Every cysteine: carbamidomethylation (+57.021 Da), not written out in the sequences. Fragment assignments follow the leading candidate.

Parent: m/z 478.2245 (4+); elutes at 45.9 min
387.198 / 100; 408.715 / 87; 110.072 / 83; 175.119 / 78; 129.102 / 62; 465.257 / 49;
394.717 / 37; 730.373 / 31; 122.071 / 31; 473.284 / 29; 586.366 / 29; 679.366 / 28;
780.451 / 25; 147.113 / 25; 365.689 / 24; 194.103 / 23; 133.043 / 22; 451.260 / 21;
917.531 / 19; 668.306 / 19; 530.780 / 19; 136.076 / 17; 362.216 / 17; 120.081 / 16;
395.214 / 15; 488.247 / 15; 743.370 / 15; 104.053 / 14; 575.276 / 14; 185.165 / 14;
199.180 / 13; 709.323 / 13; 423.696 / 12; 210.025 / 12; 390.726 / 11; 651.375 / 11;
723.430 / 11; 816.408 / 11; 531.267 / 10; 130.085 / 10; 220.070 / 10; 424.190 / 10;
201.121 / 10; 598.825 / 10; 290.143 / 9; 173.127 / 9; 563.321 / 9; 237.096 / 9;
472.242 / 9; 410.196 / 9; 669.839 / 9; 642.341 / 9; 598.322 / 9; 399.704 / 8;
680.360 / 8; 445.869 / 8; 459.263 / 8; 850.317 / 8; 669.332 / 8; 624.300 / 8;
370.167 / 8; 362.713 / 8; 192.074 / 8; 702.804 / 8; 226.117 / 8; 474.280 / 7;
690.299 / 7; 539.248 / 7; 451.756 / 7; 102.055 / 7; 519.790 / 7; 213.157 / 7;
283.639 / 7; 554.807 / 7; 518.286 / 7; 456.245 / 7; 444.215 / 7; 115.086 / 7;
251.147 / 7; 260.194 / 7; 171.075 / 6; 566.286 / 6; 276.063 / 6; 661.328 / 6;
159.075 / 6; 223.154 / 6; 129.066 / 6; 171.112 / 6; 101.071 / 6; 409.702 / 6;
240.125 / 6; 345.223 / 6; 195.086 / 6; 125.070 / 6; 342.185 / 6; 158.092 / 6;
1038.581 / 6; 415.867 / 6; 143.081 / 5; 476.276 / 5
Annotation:
- 101.071: imm. Q
- 104.053: imm. M
- 110.072: imm. H
- 133.043: imm. C(cam)
- 158.092: y1-17
- 173.127: int(SL-28)
- 175.119: y1
- 194.103: y3^2
- 201.121: int(SL)
- 240.125: b4^2
- 276.063: int(CD)
- 283.639: b5^2
- 290.143: y2
- 342.185: b3
- 370.167: y3-17
- 387.198: y3
- 399.704: b7-18^2
- 408.715: b7^2
- 445.869: b11^3
- 456.245: b8-18^2
- 465.257: b8^2
- 488.247: y4
- 530.780: b9^2
- 566.286: b5
- 575.276: y5
- 668.306: b11^2
- 679.366: b6
- 690.299: y6
- 702.804: b12-18^2
- 816.408: b7
Candidate: RGQHSLHLMCDSTPDR
Certainty: 99%
Mods: only the fixed ones
Calculated monoisotopic mass: 1908.8683 Da
Mass error: +0.3 ppm
Share of listed intensity explained: 44%
Bond coverage: 13 of 15
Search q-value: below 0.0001
Source protein: Integrin alpha-X (Itgax, Q9QXH4)
Protein positions: 849-864
Residues whose order the peaks leave open: R1-Q3

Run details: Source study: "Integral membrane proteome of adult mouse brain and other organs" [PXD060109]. The sample comes from Mus musculus. The sample: genotype: wild type; material: spleen; extract: integral membrane fraction (carbonate-extracted); time: adult. The protease used was trypsin.